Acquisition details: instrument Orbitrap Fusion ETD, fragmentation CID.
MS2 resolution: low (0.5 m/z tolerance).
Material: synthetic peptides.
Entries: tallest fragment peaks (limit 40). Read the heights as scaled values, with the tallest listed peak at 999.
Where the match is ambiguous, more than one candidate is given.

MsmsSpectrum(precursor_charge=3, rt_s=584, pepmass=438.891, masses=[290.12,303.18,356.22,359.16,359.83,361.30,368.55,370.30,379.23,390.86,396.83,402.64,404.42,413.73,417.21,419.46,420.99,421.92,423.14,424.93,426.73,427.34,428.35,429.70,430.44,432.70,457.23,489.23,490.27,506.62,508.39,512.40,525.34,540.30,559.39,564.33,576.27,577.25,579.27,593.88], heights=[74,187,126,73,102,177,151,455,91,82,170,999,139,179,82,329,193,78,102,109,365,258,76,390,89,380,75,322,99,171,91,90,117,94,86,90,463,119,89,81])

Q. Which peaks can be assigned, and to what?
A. 576.27 is y5 | 370.30 is b6++ | 489.23 is y4 | 303.18 is y2 | 413.73 is b7++ | 361.30 is b3-H2O or b6-H2O++ | 404.42 is y7++ | 577.25 is y5 13C | 525.34 is y9++ | 508.39 is b4 | 379.23 is b3 | 579.27 is b5 | 593.88 is y10++ | 457.23 is b8++ | 290.12 is b5++

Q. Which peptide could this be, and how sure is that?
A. KHLEAC(cam)SSVQR
Estimated probability: 99%
Also possible: n/a

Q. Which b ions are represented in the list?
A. b3, b4, b5, b6, b7 and b8.

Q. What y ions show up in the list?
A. y2, y4, y5, y7, y9 and y10.